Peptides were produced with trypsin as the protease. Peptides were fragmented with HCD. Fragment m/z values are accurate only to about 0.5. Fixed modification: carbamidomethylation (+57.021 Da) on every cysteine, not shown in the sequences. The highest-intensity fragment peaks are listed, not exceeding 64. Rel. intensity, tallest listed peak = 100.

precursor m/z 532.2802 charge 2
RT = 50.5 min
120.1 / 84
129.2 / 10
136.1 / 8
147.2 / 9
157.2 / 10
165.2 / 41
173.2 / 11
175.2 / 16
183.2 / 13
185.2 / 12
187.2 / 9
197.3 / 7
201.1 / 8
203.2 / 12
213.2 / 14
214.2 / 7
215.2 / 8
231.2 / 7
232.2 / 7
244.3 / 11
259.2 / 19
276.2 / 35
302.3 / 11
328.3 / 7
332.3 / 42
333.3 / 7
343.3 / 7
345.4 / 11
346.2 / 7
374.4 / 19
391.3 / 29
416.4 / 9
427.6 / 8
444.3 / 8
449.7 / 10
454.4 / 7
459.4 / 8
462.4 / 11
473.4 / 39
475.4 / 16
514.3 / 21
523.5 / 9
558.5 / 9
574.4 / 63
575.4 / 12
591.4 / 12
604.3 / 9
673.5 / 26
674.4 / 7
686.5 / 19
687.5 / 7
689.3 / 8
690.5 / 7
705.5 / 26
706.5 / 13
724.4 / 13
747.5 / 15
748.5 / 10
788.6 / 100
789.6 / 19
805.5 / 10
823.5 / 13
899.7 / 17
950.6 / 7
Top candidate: FQDVTGAIGR (99%)
Calculated mass: 1062.5458 Da | Precursor mass error: +0.0 ppm | Organism: Deinococcus radiodurans | Observed mass: 1062.546 Da
Peak assignments: y1-H2O = 157.2, y1 = 175.2, y2-NH3 = 215.2, y2 = 232.2, b2-NH3 = 259.2, b2 = 276.2, y3 = 345.4, b3 = 391.3, y4 = 416.4, a4 = 462.4, y5 = 473.4, precursor-H2O 2+ = 523.5, y6 = 574.4, y6 M+1 = 575.4, b5 = 591.4, y7 = 673.5, y7 M+1 = 674.4, y8 = 788.6, y8 M+1 = 789.6